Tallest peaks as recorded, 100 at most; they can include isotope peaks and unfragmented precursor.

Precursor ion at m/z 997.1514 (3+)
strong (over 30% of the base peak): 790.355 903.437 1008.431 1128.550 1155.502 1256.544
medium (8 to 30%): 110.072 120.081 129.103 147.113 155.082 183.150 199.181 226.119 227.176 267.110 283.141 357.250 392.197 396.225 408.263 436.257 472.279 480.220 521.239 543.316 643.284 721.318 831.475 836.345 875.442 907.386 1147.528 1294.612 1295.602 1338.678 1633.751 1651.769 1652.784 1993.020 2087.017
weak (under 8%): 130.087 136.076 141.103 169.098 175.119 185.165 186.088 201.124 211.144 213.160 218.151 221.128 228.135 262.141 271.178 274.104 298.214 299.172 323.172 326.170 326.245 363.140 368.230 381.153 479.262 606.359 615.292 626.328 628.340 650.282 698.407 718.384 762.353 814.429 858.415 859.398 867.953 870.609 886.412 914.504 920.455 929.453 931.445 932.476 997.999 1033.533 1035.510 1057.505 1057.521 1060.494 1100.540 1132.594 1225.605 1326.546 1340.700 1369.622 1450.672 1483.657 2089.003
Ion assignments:
m/z 147.11: y1 +K
m/z 218.15: y2 +A
m/z 392.20: y3 +C[Propionamide]
m/z 521.24: y4 +E
m/z 650.28: y5 +E
m/z 721.32: y6 +A
m/z 836.35: y7 +D
m/z 907.39: y8 +A
m/z 1008.43: y9 +T
m/z 1155.50: y10 +F
m/z 1256.54: y11 +T
m/z 1369.62: y12 +L
m/z 1483.66: y13 +N
m/z 1651.77: y15 +PA
m/z 931.45: y17(2+) +PL
m/z 2087.02: y20 +PGA
m/z 1100.54: y21(2+) +L
m/z 267.11: b2 +HE
m/z 381.15: b3 +N
m/z 480.22: b4 +V
m/z 643.28: b5 +Y
m/z 790.36: b6 +F
m/z 903.44: b7 +L
m/z 1057.51: b9 +PG
m/z 1128.55: b10 +A
m/z 1225.61: b11 +P
m/z 1338.68: b12 +L
m/z 129.10: y1-H2O
m/z 130.09: y1-NH3
m/z 201.12: y2-NH3
m/z 1633.75: y15-H2O
m/z 1035.51: y20-NH3(2+)
m/z 363.14: b3-H2O
m/z 886.41: b7-NH3
m/z 1033.53: b19-NH3(2+)
m/z 615.29: a5
m/z 762.35: a6
m/z 875.44: a7
m/z 141.10: AP-CO internal
m/z 155.08: PG internal
m/z 169.10: AP internal
m/z 183.15: LP-CO internal
m/z 186.09: AN internal
m/z 211.14: LP internal
m/z 226.12: PGA internal
m/z 228.14: NL internal
m/z 283.14: PAN internal
m/z 299.17: ANL internal
m/z 323.17: PGAP internal
m/z 396.23: LPAN internal
m/z 436.26: PGAPL internal
m/z 606.36: PLPANL internal
m/z 110.07: imm. H
m/z 120.08: imm. F
m/z 136.08: imm. Y
m/z 1652.78: y15 13C
Rank 1: HENVYFLPGAPLPANLTFTADAEEC[Propionamide]AK
Confidence in the match: 90%
Formula: C135H201N33O42S
Calculated monoisotopic mass: 2988.4328 Da
Error: -0.1 ppm
Bond coverage: 23 of 26
Source protein: Glycerol-3-phosphate dehydrogenase [NAD(+)], glycosomal (GPD, P90593)
Location: 51-77
Species: Trypanosoma brucei
Neutral mass: 2988.432 Da

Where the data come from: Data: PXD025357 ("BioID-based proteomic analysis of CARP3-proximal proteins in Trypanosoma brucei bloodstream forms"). Origin (species): Trypanosoma brucei. Experimental condition: material: cells; time: bloodstream form. The enzyme used for digestion was trypsin. Acquired on Q Exactive. The software merged each recognised isotope cluster into one peak at charge 1.